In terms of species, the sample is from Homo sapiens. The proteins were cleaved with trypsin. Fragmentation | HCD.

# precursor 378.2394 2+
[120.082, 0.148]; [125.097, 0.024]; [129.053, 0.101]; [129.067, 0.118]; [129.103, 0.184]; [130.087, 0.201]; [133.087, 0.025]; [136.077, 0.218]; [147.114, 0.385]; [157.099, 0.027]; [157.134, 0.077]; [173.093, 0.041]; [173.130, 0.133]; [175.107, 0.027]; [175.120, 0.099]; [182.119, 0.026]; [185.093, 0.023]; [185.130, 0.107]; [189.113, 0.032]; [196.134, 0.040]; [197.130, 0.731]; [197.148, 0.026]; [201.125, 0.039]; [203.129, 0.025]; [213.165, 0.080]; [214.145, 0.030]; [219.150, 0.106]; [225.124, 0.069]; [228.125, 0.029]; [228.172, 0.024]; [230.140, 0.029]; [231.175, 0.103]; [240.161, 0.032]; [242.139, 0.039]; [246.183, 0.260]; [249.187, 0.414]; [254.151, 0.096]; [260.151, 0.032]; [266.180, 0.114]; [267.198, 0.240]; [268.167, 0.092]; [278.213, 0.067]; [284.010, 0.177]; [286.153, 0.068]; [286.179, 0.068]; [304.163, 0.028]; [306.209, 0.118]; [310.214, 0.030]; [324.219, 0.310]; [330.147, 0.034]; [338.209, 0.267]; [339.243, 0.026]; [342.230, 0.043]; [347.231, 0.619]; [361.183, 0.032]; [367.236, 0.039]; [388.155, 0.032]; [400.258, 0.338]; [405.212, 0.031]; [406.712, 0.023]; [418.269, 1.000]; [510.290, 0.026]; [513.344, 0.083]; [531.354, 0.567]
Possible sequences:
  [Gln->pyro-Glu]-QILATVK [95%]
PTMs: cyclisation to pyroglutamate on the N-terminus; Theoretical neutral mass: 754.4589 Da; Matched intensity: 61%; Order taken from the database: Q1-I2
Identified fragments:
418.27	y4
197.13	a2
347.23	y3
531.35	y5
147.11	y1
400.26	y4-H2O
338.21	b3
246.18	y2
130.09	y1-NH3
129.10	y1-H2O
266.18	y5^2
185.13	LA internal
268.17	LAT-H2O internal
513.34	y5-H2O
157.13	LA-CO internal
225.12	b2
286.18	LAT internal
173.09	AT internal
201.13	y4-NH3^2
310.21	a3
510.29	b5
228.17	y2-H2O